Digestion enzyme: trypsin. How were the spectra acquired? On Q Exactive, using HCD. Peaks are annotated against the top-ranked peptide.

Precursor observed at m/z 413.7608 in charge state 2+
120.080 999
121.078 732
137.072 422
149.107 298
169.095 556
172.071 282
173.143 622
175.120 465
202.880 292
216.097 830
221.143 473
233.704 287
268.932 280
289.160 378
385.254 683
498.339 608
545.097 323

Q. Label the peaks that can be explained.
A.
  175.120 y_1 +R
  385.254 y_3 +LP
  498.339 y_4 +L
  216.097 b_2 +TN

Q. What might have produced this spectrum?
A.
- TNILLPR, 0.95